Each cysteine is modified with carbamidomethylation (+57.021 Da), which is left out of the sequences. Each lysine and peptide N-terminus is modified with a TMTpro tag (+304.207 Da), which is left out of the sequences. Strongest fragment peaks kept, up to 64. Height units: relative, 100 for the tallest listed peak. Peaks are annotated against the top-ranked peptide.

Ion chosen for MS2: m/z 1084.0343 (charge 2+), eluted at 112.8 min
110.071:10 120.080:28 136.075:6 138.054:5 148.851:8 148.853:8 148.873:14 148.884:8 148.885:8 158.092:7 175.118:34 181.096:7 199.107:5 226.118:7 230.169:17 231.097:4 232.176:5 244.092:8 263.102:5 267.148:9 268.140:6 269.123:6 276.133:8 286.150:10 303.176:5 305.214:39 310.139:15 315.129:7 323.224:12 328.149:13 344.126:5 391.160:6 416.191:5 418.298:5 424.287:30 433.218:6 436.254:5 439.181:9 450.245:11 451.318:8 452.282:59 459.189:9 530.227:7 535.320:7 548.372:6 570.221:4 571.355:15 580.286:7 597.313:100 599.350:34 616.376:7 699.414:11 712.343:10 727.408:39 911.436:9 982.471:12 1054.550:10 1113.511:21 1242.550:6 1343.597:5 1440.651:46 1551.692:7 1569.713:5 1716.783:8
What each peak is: {"120.080": "immonium F", "158.092": "y1-NH3", "175.118": "y1", "181.096": "int PT-H2O", "199.107": "int PT", "226.118": "int QP", "231.097": "int TE", "244.092": "int QD", "263.102": "int DF", "276.133": "int FQ", "286.150": "y2-NH3", "303.176": "y2", "305.214": "whole tag", "310.139": "int PTE-H2O", "315.129": "int AQD", "328.149": "int PTE", "391.160": "int QDF", "424.287": "a1", "433.218": "y3-NH3", "450.245": "y3", "452.282": "b1", "459.189": "int PTEM", "530.227": "int PTEMA", "571.355": "a2", "580.286": "y4-NH3", "597.313": "y4", "599.350": "b2", "699.414": "a3", "712.343": "y5", "727.408": "b3", "911.436": "y7", "982.471": "y8", "1054.550": "b6", "1113.511": "y9", "1242.550": "y10", "1343.597": "y11", "1440.651": "y12", "1551.692": "y13-NH3"}
Peptide matches: {"FFQPTEMAAQDFFQR": 0.99}
Modified residues: only the fixed ones; Mass error: +0.5 ppm; Explained intensity: 77%; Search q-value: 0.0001; Organism: Mus musculus; Precursor neutral mass: 2166.054 Da; Order not shown by the fragments: A9-Q10

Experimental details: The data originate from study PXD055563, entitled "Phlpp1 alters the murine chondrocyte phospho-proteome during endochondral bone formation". Organism: Mus musculus. The sample: material: chondrocytes; extract: total protein (unenriched); fraction: 12. Digestion protease: trypsin. The mass spectrometer was Orbitrap Fusion Lumos.